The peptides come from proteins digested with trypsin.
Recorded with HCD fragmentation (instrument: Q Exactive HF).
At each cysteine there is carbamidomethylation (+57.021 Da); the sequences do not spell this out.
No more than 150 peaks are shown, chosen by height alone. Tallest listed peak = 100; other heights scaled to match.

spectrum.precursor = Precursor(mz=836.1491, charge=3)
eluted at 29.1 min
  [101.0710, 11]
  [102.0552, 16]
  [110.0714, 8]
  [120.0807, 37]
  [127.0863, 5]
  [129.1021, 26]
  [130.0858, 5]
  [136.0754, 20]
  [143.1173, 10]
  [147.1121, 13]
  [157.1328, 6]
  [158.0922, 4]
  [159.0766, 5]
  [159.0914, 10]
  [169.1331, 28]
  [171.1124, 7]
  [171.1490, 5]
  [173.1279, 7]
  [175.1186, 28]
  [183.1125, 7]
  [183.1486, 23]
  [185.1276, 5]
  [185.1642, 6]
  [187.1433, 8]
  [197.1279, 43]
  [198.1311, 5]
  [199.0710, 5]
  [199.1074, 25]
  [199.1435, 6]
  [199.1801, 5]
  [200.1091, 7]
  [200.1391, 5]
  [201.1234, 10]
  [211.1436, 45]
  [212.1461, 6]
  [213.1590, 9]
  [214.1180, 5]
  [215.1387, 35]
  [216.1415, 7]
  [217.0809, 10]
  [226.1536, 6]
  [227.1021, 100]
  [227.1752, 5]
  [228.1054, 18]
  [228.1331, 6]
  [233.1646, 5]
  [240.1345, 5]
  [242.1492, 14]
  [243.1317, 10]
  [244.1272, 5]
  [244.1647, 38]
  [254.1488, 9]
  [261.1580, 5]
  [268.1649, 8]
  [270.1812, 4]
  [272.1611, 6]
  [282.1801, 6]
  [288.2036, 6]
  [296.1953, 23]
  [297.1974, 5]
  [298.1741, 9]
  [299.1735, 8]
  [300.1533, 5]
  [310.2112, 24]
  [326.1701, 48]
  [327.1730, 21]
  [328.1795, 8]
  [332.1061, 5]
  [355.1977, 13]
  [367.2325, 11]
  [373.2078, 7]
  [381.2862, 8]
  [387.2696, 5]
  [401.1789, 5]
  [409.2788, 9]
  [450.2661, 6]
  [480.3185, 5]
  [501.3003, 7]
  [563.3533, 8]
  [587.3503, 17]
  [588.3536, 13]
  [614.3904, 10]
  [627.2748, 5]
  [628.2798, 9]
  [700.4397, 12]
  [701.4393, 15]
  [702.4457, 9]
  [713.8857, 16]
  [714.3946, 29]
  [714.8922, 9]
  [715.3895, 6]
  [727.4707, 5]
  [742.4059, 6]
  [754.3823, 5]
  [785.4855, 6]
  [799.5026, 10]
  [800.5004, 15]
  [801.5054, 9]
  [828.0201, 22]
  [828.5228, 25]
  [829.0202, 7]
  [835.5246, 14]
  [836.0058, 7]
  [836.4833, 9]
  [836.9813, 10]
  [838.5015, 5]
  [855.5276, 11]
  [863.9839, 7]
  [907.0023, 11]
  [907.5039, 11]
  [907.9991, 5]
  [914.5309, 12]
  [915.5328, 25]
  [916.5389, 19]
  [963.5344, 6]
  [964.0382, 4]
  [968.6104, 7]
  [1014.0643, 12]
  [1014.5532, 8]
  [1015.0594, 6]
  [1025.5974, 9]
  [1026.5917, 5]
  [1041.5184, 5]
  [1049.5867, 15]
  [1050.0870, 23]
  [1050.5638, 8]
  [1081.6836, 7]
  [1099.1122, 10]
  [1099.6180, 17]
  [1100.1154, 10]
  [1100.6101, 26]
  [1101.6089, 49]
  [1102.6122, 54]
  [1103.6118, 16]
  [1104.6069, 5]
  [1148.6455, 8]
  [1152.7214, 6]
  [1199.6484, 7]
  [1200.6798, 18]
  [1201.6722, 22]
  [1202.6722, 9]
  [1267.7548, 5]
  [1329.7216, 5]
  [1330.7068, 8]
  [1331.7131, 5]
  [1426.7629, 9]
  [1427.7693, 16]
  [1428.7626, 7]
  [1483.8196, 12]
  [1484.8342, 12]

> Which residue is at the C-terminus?
Residue: lysine (K).

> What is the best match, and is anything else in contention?
* LPVVATLSELSEDALIQILKEPK: 0.99

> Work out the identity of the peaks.
- y1, 147.1121
- y2, 244.1647
- y3, 373.2078
- y4, 501.3003
- y5, 614.3904
- y6, 727.4707
- y7, 855.5276
- y8, 968.6104
- y9, 1081.6836
- y10, 1152.7214
- y11, 1267.7548
- y13, 1483.8196
- y13^2, 742.4059
- y16^2, 907.0023
- y17^2, 963.5344
- y18^2, 1014.0643
- y19^2, 1049.5867
- y20^2, 1099.1122
- y21^2, 1148.6455
- b2, 211.1436
- b3, 310.2112
- b4, 409.2788
- b5, 480.3185
- y1-H2O, 129.1021
- y1-NH3, 130.0858
- y2-H2O, 226.1536
- y3-H2O, 355.1977
- y4-H2O^2, 242.1492
- y7-NH3, 838.5015
- b6-H2O, 563.3533
- a2, 183.1486
- a4, 381.2862
- VAT-H2O internal, 254.1488
- VVA internal, 270.1812
- VAT internal, 272.1611
- PVV internal, 296.1953
- DAL internal, 300.1533
- SED internal, 332.1061
- PVVA internal, 367.2325
- Imm-Q, 101.0710
- Imm-E, 102.0552
- b2 M+1, 212.1461
- PVV internal M+1, 297.1974
- y16^2 M+1, 907.5039
- y16^2 M+2, 907.9991
- y17^2 M+1, 964.0382
- y19^2 M+1, 1050.0870
- y20^2 M+1, 1099.6180
- y20^2 M+2, 1100.1154
- y13 M+1, 1484.8342

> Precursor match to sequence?
m/z (calc) = 836.1508; error = -2.0 ppm.

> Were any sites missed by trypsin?
Cleavage did not occur after K20; the total is 1.

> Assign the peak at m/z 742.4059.
m/z 742.4059 is assigned as y13^2, that is, the last 13 residues (SEDALIQILKEPK), charge 2+.